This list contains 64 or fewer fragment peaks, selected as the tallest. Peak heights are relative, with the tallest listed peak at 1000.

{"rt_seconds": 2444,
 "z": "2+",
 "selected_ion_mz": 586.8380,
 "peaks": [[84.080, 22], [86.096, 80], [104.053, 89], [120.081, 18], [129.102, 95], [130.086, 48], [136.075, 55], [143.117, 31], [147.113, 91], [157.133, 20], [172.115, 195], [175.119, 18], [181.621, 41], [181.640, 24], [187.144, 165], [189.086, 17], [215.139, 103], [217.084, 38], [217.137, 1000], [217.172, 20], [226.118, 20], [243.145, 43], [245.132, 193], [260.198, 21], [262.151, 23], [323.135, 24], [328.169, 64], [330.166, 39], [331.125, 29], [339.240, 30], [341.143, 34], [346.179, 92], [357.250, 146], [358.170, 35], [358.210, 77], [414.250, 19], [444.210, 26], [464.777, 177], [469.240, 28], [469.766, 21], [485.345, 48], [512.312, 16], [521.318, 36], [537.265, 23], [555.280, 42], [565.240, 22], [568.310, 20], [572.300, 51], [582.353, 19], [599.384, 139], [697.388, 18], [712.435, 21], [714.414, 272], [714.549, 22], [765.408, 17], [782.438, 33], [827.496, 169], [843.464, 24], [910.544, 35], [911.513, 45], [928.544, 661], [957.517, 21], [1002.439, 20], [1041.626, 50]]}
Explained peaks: y1 147.11 | y2 260.20 | y3 357.25 | y4 485.35 | y5 599.38 | y6 714.41 | y7 827.50 | y7 2+ 414.25 | y8 928.54 | y8 2+ 464.78 | y9 1041.63 | y9 2+ 521.32 | b2 245.13 | b3 346.18 | y1-H2O 129.10 | y1-NH3 130.09 | y3-H2O 339.24 | y6-NH3 697.39 | y8-NH3 911.51 | y9-H2O 2+ 512.31 | b3-H2O 328.17 | a2 217.14 | IT-CO internal 187.14 | IT internal 215.14 | NK internal 243.15 | TID internal 330.17 | DNK internal 358.17 | TIDN internal 444.21 | Imm-K-NH3 84.08 | Imm-L/I 86.10 | Imm-M 104.05
Possible peptides:
* MITIDNKPIK, probability 0.99
PTMs: none; Formula: C52H93N13O15S; Calculated monoisotopic mass: 1171.6635 Da; Error: -1.7 ppm; Cleavages seen: 9 of 9; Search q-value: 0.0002; Taxon: Arabidopsis thaliana

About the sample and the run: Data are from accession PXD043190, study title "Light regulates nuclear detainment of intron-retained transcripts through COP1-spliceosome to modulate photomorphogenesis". The origin of the sample is Arabidopsis thaliana. Cleaved with trypsin. MS2 spectra: HCD, acquired on Orbitrap Fusion.